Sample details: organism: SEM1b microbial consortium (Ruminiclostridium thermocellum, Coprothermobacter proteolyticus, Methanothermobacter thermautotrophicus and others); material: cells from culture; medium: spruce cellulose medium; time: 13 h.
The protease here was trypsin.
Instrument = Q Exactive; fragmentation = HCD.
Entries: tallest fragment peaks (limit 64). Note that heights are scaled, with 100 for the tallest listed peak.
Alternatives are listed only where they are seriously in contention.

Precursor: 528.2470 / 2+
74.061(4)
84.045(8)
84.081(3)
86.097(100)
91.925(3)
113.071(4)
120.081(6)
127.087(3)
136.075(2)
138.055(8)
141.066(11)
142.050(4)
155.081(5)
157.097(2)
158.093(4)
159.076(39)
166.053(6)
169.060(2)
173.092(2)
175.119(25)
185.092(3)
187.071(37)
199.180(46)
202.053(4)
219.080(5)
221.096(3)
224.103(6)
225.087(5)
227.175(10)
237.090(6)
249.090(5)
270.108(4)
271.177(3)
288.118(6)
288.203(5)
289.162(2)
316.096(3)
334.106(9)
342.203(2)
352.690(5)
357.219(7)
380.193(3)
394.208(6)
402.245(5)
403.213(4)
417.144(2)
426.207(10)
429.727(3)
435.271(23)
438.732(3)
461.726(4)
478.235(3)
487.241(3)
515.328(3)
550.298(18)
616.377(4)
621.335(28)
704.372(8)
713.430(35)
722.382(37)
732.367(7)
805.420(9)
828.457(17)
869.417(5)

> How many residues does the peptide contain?
9 amino acid residues.

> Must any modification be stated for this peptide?
Yes, this peptide has deamidation on N1 and oxidation on M3.

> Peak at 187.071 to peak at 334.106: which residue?
For a gap of 147.035, the match is methionine (M) with oxidation, with residue mass 147.035.

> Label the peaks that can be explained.
y1: 175.119
y2: 288.203
y3: 435.271
y4: 550.298
y5: 621.335
y6: 722.382
y7: 869.417
b2: 187.071
b3: 334.106
y1-NH3: 158.093
y2-NH3: 271.177
y6-H2O: 704.372
y6-H2O²⁺: 352.690
y7-CH4SO: 805.420
y7-H2O²⁺: 426.207
y8-H2O²⁺: 461.726
b2-H2O: 169.060
b3-CH4SO: 270.108
b3-H2O: 316.096
b4-H2O: 417.144
a2: 159.076
int. TA-H2O: 155.081
int. TA: 173.092
int. AM[Oxidation]: 219.080
int. M[Oxidation]T-CO: 221.096
int. M[Oxidation]T: 249.090
int. TAD: 288.118
imm(T): 74.061
imm(L/I): 86.097
imm(F): 120.081

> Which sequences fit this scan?
- N[Deamidated]AM[Oxidation]TADFLR, 0.98

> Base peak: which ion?
The peak at m/z 86.097 comes from imm(L/I), that is, the immonium ion of leucine or isoleucine.

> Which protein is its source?
Rubrerythrin (Cthe_1771, A3DGB3, Acetivibrio thermocellus), residues 5 to 13.